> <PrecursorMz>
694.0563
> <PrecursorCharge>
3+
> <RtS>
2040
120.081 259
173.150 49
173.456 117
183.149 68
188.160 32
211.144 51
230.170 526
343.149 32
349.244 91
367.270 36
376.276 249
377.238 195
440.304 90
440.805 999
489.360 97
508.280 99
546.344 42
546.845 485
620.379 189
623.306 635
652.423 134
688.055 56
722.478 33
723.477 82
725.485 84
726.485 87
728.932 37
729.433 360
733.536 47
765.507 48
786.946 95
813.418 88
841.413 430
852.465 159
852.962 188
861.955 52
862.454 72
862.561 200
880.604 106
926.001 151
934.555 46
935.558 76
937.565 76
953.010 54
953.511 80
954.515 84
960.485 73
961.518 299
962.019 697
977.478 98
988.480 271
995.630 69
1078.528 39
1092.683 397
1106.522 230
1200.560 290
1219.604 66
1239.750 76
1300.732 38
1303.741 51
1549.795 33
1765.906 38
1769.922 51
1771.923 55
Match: [TMT6plex]-FMDAFFPDFK[TMT6plex]K[TMT6plex], secure, 99%
PTMs: a TMT 6/10/11-plex tag on the N-terminus, a TMT 6/10/11-plex tag on K10 and a TMT 6/10/11-plex tag on K11
Elemental formula: C93[13C]12H153N16[15N]3O22S
Bonds covered: 9 of 10
From protein: Thioredoxin domain-containing protein 3 (NME8, Q8N427)
Location: 299-309
Taxon: Homo sapiens
Fragment ions:
| m/z | ion |
|---|---|
| 120.081 | immonium F |
| 230.170 | tag ion |
| 349.244 | a1 |
| 367.270 | y2^2+ |
| 376.276 | y1 |
| 377.238 | b1 |
| 440.805 | y3^2+ |
| 508.280 | b2 |
| 546.845 | y5^2+ |
| 620.379 | y6^2+ |
| 623.306 | b3 |
| 688.055 | precursor-18^3+ |
| 729.433 | y8^2+ |
| 733.536 | y2 |
| 786.946 | y9^2+ |
| 813.418 | a5 |
| 841.413 | b5 |
| 852.465 | y10^2+ |
| 852.962 | y10^2+ iso1 |
| 880.604 | y3 |
| 960.485 | a6 |
| 988.480 | b6 |
| 995.630 | y4 |
| 1092.683 | y5 |
| 1200.560 | b8 |
| 1239.750 | y6 |

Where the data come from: Biological source: Homo sapiens. Recorded for this sample: material: sperm from semen; clinical group: normal. Digested with trypsin. MS instrument: Orbitrap Fusion | fragmentation: HCD.